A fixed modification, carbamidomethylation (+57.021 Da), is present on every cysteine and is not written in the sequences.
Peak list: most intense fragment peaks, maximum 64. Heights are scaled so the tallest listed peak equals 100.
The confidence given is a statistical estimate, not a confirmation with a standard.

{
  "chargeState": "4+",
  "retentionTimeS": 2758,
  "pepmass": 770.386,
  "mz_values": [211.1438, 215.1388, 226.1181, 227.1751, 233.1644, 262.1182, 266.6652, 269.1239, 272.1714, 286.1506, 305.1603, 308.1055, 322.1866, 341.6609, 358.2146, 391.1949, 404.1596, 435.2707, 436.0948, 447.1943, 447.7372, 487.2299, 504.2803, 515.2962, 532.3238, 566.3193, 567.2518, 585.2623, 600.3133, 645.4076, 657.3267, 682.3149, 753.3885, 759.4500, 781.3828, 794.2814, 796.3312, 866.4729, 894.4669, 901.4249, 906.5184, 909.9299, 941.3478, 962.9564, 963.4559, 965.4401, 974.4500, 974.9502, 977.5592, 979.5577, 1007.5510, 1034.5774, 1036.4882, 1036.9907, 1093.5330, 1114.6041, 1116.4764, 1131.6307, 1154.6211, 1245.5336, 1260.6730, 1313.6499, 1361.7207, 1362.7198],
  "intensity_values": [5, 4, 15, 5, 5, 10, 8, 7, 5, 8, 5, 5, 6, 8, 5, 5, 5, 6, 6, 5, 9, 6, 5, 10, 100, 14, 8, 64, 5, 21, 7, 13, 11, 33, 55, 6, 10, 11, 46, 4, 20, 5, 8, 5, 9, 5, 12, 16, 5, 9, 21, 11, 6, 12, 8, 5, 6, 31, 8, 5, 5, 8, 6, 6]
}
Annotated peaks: y4 (532.3238) | b5 (585.2623) | b7 (781.3828) | b8 (894.4669) | y6 (759.4500) | y10 (1131.6307) | y5 (645.4076) | b9 (1007.5510) | y7 (906.5184) | b16++ isotope (974.9502) | int PGA (226.1181) | y10++ (566.3193) | b6 (682.3149) | y17++ isotope (1036.9907) | b16++ (974.4500) | a8 (866.4729) | a7 (753.3885) | y9 (1034.5774) | int FN (262.1182) | y4-NH3 (515.2962) | a9 (979.5577) | b8++ (447.7372) | y16++ isotope (963.4559) | b6++ (341.6609) | b10 (1154.6211) | b5-H2O (567.2518) | b2 (286.1506) | y4++ (266.6652) | b2-NH3 (269.1239) | y2 (322.1866) | int PGAFN (487.2299) | y3 (435.2707) | y12 isotope (1362.7198) | y17++ (1036.4882) | y12 (1361.7207) | int CCD (436.0948) | int FC (308.1055) | y16++ (962.9564) | y2-NH3 (305.1603) | int LP (211.1438) | int PGAFNL (600.3133) | int PLF (358.2146) | y8 (977.5592) | y11 (1260.6730) | b7++ (391.1949) | b16-H2O++ (965.4401) | int II (227.1751) | b9++ (504.2803) | y10-NH3 (1114.6041) | int CDK (404.1596) | b15++ (909.9299)
Top candidate: ERPSDPVIIFCCDKTEPGAFNLPLFR
Estimated probability: 0.98
Next best: none in contention
PTMs: only the fixed ones
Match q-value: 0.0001
Protein's organism: Methanothermobacter thermautotrophicus

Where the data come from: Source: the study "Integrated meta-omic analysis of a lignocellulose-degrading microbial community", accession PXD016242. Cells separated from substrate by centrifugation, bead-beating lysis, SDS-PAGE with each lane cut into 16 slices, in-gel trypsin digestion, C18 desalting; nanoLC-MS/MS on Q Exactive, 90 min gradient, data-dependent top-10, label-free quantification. Experimental condition: organism: SEM1b microbial consortium (Ruminiclostridium thermocellum, Coprothermobacter proteolyticus, Methanothermobacter thermautotrophicus and others); material: cells from culture; medium: spruce cellulose medium; time: 13 h. enzyme=trypsin. The instrument in this experiment was Q Exactive; ions were fragmented by HCD.